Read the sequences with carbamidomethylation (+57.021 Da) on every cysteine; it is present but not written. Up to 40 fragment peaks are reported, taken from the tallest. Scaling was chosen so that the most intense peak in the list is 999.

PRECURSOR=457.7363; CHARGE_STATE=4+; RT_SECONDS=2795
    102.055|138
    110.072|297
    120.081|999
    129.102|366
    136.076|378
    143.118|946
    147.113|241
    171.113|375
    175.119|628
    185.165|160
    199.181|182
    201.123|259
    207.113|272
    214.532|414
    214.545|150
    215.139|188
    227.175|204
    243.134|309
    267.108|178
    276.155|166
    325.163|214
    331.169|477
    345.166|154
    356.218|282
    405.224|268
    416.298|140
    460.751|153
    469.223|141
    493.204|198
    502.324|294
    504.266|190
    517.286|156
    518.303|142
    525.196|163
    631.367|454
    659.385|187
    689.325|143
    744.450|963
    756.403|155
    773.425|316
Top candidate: KFLESTDSFNNELKR
Estimated confidence: 0.99
PTMs: none | Formula: C80H126N22O27 | Precursor mass error: -0.1 ppm | Bond coverage: 7 of 14 | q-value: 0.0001 | Protein match: SWI/SNF-related matrix-associated actin-dependent regulator of chromatin subfamily E member 1 (SMARCE1, Q969G3) | Location: 258-272 | Neutral mass: 1826.916 Da | Order taken from the database: K1-E4, S5-D7, N11-E12, L13-K14
Assigned peaks:
102.055 → imm(E)
120.081 → imm(F)
175.119 → y1
416.298 → y3
460.751 → y7(2+)
504.266 → y8(2+)
518.303 → b4
659.385 → y5
756.403 → y6-NH3
773.425 → y6

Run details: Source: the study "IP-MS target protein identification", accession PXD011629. Sample conditions: material: SDS-PAGE gel band of immunoprecipitate; treatment: immunoprecipitation with monoclonal antibody; extract: antibody pull-down, in-gel digest. Peptides were produced with trypsin as the protease. The data were collected using HCD fragmentation.